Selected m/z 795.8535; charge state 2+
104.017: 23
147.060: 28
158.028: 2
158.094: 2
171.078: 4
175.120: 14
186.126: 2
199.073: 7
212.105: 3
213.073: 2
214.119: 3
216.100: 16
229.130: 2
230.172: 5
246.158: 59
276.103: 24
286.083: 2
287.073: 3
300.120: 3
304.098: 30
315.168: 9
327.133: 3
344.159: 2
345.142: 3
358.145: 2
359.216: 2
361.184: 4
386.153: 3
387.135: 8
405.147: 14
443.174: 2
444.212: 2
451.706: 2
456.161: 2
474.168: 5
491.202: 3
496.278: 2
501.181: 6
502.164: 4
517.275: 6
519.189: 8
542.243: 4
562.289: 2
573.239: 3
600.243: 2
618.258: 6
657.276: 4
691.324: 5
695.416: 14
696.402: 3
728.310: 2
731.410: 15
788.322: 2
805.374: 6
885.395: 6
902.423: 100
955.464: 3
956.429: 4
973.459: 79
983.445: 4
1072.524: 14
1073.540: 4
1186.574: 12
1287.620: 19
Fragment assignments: 175.120 y1, 246.158 y2, 361.184 y3, 517.275 y5, 691.324 y6, 805.374 y7, 902.423 y8, 973.459 y9, 1072.524 y10, 1186.574 y11, 1287.620 y12, 304.098 b2, 405.147 b3, 519.189 b4, 618.258 b5, 158.094 y1-NH3, 229.130 y2-NH3, 344.159 y3-NH3, 885.395 y8-NH3, 956.429 y9-NH3, 286.083 b2-H2O, 387.135 b3-H2O, 501.181 b4-H2O, 502.164 b4-NH3, 600.243 b5-H2O, 147.060 a1, 276.103 a2, 186.126 internal NV-CO, 212.105 internal PN, 214.119 internal NV, 216.100 internal TN, 315.168 internal TNV, 327.133 internal ETN-H2O, 345.142 internal ETN, 386.153 internal PNC[+71.0371], 443.174 internal PNC[+71.0371]G, 444.212 internal ETNV, 542.243 internal PNC[+71.0371]GV
Peptide candidates:
1. C[+71.0371]ETNVAPNC[+71.0371]GVDAR - 99%
Calculated mass: 1589.6926 Da; Explained intensity: 80%; Backbone bonds with an ion: 11 of 13; From protein: Protein kinase C epsilon type (Prkce, P16054); Residues: 284-297; Precursor neutral mass: 1589.692 Da

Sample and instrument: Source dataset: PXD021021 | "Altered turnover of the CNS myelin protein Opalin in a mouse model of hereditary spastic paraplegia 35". The sample originates from Mus musculus. Recorded for this sample: material: brain myelin; mixed conditions: wild type and FA2H knockout at 6, 13 and 17 months. The proteins had been digested by trypsin. Tandem mass spectra were obtained on LTQ Orbitrap Velos. These are deconvoluted peaks, so an ion of higher charge, the precursor included, can appear at its 1+ m/z.